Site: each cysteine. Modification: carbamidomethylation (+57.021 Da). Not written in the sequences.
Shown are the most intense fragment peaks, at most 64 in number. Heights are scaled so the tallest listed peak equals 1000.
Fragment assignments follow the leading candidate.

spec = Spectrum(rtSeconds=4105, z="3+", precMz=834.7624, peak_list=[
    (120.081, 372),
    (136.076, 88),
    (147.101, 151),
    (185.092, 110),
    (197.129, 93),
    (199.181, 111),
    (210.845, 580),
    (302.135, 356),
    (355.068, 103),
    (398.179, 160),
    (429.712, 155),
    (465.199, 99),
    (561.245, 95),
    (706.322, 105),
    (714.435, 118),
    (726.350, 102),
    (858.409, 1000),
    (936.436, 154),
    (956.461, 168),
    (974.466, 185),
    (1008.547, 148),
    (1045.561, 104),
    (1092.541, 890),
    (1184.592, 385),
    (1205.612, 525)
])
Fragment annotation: {"y4": 398.18, "y5 +Y": 561.25, "y8 +PSI": 858.41, "y8²⁺": 429.71, "y11 +TFV": 1205.61, "b9": 974.47, "b11 +PI": 1184.59, "b9-H2O": 956.46, "int(PS)": 185.09, "int(VP)": 197.13, "imm F": 120.08, "imm Y": 136.08}
Candidates:
1) GIYETHTTAPILTFVPSIYHGAN | 0.90
Modified residues: none
Theoretical neutral mass: 2501.2591 Da
Error: +2.5 ppm
Matched intensity: 52%
Species: Brucella abortus
Peptide ends: one end was not made by the enzyme
Stretches of unproven order: G1-A9, P10-I11, T13-V15, P16-I18, H20-N23

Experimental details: The sample comes from Brucella abortus. Conditions of this sample: strain: 104-M; material: cells. Proteins were subjected to digestion with trypsin. Which instrument? Q Exactive.